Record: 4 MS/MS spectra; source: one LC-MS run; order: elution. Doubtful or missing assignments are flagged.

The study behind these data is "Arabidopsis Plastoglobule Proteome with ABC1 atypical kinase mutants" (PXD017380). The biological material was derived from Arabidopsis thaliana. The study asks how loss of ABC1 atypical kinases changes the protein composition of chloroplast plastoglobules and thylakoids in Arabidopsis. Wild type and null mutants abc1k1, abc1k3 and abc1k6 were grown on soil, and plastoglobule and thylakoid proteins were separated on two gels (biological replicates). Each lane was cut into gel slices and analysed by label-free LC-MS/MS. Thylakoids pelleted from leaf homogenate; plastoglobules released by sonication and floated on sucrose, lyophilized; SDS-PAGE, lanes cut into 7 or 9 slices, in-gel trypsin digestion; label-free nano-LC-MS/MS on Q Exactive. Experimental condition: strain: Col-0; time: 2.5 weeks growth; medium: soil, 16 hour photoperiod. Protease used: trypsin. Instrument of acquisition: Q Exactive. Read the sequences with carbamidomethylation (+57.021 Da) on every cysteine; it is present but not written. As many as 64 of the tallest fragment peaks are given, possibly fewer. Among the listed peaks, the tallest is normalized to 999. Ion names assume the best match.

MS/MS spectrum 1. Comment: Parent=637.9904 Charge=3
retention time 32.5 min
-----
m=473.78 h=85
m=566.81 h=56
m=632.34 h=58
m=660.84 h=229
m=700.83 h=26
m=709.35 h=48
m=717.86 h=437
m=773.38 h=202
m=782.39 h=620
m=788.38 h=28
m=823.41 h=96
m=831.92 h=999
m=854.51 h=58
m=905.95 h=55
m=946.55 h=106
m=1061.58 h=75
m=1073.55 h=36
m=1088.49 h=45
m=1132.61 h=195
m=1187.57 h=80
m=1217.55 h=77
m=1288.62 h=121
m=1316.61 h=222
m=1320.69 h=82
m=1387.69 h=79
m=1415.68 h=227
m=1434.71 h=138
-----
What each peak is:
y8	946.55
y8(2+)	473.78
y9	1061.58
y10	1132.61
y10(2+)	566.81
y11(2+)	632.34
y12	1320.69
y12(2+)	660.84
y13	1434.71
y13(2+)	717.86
y14(2+)	782.39
y15(2+)	831.92
y13-NH3(2+)	709.35
y14-H2O(2+)	773.38
b15-H2O(2+)	823.41
Sequence: TFVENGMADGRLCIVTK picked at isotope +1
Est. probability: 99%

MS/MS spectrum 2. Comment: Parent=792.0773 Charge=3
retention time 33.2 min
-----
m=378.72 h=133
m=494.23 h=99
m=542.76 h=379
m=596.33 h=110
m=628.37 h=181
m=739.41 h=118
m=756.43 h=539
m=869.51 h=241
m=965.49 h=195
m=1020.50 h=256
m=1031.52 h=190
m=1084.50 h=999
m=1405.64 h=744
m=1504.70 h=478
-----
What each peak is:
y5	596.33
y8(2+)	494.23
y9	1084.50
y9(2+)	542.76
y12	1405.64
y13	1504.70
b6	628.37
b7	756.43
b7(2+)	378.72
b8	869.51
y9-CH4SO	1020.50
b7-NH3	739.41
Sequence: ALKDSIQIVSSFPDM[Oxidation]EKAYSK picked at isotope +1
Est. probability: 90%

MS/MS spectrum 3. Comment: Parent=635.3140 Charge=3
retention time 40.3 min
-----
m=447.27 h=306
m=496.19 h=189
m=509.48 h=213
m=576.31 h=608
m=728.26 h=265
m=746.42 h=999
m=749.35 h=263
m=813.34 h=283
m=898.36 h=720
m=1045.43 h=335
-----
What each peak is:
y5	576.31
y7	746.42
b7	728.26
b9	898.36
b10	1045.43
Sequence: AVAEEM[Oxidation]GIGFLGIGFQPK with an aluminium ion in place of three protons (+23.958 Da); the site is not settled
Est. probability: 40%

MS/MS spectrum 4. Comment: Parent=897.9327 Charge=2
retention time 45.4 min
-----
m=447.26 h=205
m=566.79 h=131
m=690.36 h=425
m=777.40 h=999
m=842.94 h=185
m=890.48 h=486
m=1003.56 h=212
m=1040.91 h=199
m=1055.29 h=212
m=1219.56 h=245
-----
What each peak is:
y5	690.36
y6	777.40
y7	890.48
y8	1003.56
Sequence: SSQSDDNGLISNCKLR picked at isotope +1
Est. probability: 90%